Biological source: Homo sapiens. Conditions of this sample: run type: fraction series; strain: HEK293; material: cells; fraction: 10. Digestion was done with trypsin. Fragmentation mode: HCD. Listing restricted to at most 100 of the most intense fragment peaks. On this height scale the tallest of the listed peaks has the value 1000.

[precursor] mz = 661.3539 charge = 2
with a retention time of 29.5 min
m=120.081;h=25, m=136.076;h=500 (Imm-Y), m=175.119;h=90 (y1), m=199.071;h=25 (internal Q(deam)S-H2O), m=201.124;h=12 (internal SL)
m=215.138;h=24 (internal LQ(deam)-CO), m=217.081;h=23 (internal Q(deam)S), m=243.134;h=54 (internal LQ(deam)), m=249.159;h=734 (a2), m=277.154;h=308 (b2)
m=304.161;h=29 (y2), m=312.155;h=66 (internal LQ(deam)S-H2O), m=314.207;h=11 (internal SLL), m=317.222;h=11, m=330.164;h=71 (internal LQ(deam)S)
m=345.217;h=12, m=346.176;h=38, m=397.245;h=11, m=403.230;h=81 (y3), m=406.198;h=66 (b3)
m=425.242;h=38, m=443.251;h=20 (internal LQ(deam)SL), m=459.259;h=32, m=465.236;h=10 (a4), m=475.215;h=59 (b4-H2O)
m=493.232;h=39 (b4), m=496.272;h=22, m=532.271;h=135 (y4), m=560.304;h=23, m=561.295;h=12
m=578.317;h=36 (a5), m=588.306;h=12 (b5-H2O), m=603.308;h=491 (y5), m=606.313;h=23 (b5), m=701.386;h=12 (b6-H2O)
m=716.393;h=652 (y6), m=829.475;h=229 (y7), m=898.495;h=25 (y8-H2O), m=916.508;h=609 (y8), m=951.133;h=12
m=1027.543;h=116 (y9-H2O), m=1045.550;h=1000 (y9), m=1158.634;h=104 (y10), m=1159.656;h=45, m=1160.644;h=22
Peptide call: YLQ(deam)SLLAEVER - secure, 99%
Mods: deamidation on Q3 | Elemental formula: C59H96N14O20 | Bonds covered: 10 of 10 | Source protein: Luc7-like protein 3 (LUC7L3, O95232) | Residues: 88-98 | Precursor neutral mass: 1320.693 Da